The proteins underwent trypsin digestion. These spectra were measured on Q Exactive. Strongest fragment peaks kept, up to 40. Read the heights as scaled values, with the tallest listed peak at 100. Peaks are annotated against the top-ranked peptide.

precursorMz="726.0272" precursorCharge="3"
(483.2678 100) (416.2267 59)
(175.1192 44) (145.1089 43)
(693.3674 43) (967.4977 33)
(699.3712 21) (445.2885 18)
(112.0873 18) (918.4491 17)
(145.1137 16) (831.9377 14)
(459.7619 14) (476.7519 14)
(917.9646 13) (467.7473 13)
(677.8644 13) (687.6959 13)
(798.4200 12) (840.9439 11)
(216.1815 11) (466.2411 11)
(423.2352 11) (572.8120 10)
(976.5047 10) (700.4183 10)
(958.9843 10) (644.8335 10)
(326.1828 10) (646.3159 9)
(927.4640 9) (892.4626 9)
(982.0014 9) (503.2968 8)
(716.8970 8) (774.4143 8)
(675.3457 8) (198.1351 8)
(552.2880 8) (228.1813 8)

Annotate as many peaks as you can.
175.1192 → y1 +R
483.2678 → y4 +PPN
416.2267 → b3 +(+144.10)-VGD
646.3159 → b5 +TE
459.7619 → b6(2+) +K(+144.10)
572.8120 → b8(2+) +PE
466.2411 → y4-17
552.2880 → y5-98
467.7473 → y8-98(2+)
716.8970 → y11-98(2+)
831.9377 → y13-98(2+)
917.9646 → y15-98(2+)
798.4200 → b12-98(2+)
216.1815 → a1
693.3674 → precursor-98(3+)
503.2968 → internal TEK(+144.10)
112.0873 → Imm-R-17
145.1089 → cleaved tag

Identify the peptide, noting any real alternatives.
(+144.10)-VGDTEK(+144.10)PEPERS(+79.97)PPNR (high)

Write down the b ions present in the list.
b3, b5, b6 and b8.

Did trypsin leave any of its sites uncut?
The missed-cleavage count is 1, with no cut after R11.

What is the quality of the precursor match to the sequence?
Using the theoretical m/z of 726.0261, one obtains an error of +1.5 ppm.